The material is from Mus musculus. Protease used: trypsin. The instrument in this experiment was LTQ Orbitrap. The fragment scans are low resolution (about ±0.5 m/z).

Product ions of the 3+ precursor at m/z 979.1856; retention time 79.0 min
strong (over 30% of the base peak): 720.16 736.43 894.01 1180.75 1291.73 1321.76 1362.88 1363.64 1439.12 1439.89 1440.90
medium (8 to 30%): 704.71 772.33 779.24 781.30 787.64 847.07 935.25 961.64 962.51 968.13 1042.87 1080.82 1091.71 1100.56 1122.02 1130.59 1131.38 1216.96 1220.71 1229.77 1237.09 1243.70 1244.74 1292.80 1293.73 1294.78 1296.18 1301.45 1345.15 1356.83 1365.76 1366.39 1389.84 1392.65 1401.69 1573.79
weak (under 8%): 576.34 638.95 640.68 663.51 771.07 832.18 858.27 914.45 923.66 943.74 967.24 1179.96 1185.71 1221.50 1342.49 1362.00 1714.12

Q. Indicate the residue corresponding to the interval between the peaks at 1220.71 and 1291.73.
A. The gap is 71.02, which matches alanine (A), residue mass 71.04.

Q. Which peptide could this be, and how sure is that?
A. K[+6.0201]AEEIVNGMIEAAK[+6.0201]PVYTQDC[+57.0215]PLAAAK[+6.0201] - high, 99%

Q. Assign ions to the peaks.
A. {"y6": 576.34, "y13^2": 720.16, "y7": 736.43, "y14^2 or b21^3": 787.64, "b16^2": 847.07, "b9-NH3 or y9-H2O": 961.64, "y9-NH3": 962.51, "y10": 1080.82, "b10": 1091.71, "b20^2": 1100.56, "y21^2": 1130.59, "b11": 1220.71, "y23^2": 1237.09, "y11": 1243.70, "y11 13C": 1244.74, "b12": 1291.73, "b12 13C": 1292.80, "y24^2": 1301.45, "b25^2 or y25-H2O^2": 1356.83, "b13": 1362.88, "y25^2": 1365.76, "y26^2": 1401.69, "y13": 1439.89, "y13 13C": 1440.90, "y14": 1573.79}

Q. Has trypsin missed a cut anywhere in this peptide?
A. No site was missed.

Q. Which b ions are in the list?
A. b10, b11, b12, b13, b16 and b20.

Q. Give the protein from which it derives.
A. Alanine--tRNA ligase, cytoplasmic (Aars1, Q8BGQ7), residues 651 to 677.